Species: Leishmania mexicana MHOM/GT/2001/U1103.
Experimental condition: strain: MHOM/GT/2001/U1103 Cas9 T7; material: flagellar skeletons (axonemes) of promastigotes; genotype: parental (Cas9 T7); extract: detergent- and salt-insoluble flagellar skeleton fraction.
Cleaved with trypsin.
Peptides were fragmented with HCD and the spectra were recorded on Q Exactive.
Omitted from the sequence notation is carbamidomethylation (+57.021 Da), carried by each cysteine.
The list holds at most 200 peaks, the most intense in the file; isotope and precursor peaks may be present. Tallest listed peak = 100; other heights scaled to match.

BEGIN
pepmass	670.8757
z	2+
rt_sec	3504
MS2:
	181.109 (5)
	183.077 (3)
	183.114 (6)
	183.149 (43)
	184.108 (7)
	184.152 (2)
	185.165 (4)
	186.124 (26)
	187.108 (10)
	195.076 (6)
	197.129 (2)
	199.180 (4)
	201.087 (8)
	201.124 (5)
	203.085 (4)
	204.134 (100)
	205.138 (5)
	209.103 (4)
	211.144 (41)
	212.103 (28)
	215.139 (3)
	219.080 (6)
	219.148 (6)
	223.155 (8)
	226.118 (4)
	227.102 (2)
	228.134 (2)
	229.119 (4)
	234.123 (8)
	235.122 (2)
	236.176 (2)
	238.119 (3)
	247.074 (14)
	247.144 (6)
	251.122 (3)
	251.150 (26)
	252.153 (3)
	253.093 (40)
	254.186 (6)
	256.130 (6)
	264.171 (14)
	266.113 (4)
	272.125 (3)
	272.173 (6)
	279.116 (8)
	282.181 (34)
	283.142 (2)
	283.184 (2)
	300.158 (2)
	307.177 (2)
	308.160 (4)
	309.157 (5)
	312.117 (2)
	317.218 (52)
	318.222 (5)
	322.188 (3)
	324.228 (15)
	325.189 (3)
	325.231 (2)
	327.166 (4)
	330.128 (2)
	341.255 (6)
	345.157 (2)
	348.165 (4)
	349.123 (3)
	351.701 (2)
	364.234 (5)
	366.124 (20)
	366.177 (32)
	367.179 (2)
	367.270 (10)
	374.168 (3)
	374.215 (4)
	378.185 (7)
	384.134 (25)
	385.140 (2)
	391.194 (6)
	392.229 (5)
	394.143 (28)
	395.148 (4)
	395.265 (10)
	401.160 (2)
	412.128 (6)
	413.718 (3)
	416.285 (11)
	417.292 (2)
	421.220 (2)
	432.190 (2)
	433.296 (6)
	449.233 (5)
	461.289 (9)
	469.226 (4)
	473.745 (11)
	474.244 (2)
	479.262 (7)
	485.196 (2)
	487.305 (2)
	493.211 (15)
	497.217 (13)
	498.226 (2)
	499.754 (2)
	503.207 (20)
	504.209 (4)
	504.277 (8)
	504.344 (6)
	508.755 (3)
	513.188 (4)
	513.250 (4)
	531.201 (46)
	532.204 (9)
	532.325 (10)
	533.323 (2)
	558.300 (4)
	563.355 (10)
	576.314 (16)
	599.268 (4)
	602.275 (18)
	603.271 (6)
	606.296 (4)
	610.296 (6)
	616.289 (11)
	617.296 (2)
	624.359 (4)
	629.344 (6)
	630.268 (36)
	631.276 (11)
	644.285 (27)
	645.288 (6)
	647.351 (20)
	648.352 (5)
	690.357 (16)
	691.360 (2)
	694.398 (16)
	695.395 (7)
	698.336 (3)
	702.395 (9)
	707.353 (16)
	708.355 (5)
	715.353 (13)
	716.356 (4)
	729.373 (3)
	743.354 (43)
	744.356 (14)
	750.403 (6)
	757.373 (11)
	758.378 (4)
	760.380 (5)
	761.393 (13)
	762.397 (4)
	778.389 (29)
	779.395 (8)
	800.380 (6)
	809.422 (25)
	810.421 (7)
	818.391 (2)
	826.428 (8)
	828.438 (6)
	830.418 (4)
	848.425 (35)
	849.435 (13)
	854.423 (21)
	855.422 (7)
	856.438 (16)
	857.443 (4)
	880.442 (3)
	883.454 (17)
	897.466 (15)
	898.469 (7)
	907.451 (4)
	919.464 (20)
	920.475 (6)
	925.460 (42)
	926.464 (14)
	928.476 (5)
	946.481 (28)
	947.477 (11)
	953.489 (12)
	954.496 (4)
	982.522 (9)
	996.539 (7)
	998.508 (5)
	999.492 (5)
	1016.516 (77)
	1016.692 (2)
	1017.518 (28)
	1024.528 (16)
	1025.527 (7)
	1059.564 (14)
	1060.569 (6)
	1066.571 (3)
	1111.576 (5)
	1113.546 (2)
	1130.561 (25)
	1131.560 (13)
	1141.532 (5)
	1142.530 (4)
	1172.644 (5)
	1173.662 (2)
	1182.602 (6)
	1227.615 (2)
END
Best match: APILHDMFVLGK (confidence 99%)
Modified residues: none
Calculated mass: 1339.7322 Da
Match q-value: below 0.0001
Taxon: Leishmania mexicana
Neutral mass: 1339.737 Da
Labelled peaks: 204.134 y2 +GK | 317.218 y3 +L | 416.285 y4 +V | 563.355 y5 +F | 694.398 y6 +M | 809.422 y7 +D | 946.481 y8 +H | 473.745 y8(2+) | 1059.564 y9 +L | 1172.644 y10 +I | 282.181 b3 +API | 395.265 b4 +L | 532.325 b5 +H | 647.351 b6 +D | 778.389 b7 +M | 925.460 b8 +F | 1024.528 b9 +V | 186.124 y2-18 | 187.108 y2-17 | 928.476 y8-18 | 264.171 b3-18 | 629.344 b6-18 | 760.380 b7-18 | 907.451 b8-18 | 254.186 a3 | 367.270 a4 | 897.466 a8 | 996.539 a9 | 324.228 int. PIL | 364.234 int. ILH | 366.177 int. LHD | 378.185 int. MFV | 384.134 int. HDM | 394.143 int. DMF | 461.289 int. PILH | 479.262 int. ILHD | 493.211 int. DMFV | 497.217 int. LHDM | 531.201 int. HDMF | 576.314 int. PILHD | 707.353 int. PILHDM | 205.138 y2 M+1 | 283.184 b3 M+1 | 318.222 y3 M+1 | 325.231 int. PIL M+1 | 367.179 int. LHD M+1 | 385.140 int. HDM M+1 | 395.148 int. DMF M+1 | 417.292 y4 M+1 | 474.244 y8(2+) M+1 | 532.204 int. HDMF M+1 | 533.323 b5 M+1 | 648.352 b6 M+1 | 708.355 int. PILHDM M+1 | 779.395 b7 M+1 | 810.421 y7 M+1 | 898.469 a8 M+1 | 926.464 b8 M+1 | 947.477 y8 M+1 | 1025.527 b9 M+1 | 1060.569 y9 M+1
Probably co-isolated: LPNPASAWLSER, charge 2, m/z 670.85; its peaks: 211.144 b2 | 325.189 b3 | 391.194 y3 | 504.277 y4 | 690.357 y5 | 761.393 y6 | 848.425 y7 | 919.464 y8 | 1016.516 y9 | 1130.561 y10 | 1227.615 y11